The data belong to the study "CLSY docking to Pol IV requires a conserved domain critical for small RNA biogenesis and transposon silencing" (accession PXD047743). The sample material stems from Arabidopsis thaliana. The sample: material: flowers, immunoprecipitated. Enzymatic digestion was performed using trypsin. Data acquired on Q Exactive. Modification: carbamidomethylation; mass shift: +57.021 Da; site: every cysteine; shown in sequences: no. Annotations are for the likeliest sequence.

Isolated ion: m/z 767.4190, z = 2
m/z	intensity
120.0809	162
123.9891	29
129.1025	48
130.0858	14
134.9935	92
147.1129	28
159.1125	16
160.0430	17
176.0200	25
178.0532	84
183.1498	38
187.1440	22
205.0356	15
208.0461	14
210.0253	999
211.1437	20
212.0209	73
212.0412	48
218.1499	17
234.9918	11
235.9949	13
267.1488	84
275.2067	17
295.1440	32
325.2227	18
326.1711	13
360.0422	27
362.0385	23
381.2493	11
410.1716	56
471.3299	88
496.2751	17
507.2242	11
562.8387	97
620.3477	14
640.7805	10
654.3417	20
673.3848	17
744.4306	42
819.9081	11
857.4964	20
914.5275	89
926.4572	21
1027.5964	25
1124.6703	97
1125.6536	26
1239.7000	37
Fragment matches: 120.0809 imm F, 129.1025 y1-H2O, 130.0858 y1-NH3, 147.1129 y1, 267.1488 a2, 275.2067 y2, 295.1440 b2, 325.2227 internal PVK, 326.1711 internal DPL, 381.2493 internal PLGL, 410.1716 b3, 471.3299 y4, 507.2242 b4, 562.8387 y11²⁺, 620.3477 y12²⁺, 673.3848 y6, 744.4306 y7, 857.4964 y8, 914.5275 y9, 1027.5964 y10, 1124.6703 y11, 1239.7000 y12
Peptide call: FFDPLGLASDPVKK (0.99)
Mods: none
Formula: C73H112N16O20
Calculated monoisotopic mass: 1532.8239 Da
Precursor mass error: -0.3 ppm
Share of listed intensity explained: 38%
Bonds covered: 10 of 13
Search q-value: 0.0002
Protein: Chlorophyll a-b binding protein CP29.2, chloroplastic (LHCB4.2, Q9XF88)
Location: 219-232
Order not shown by the fragments: S9-D10, P11-V12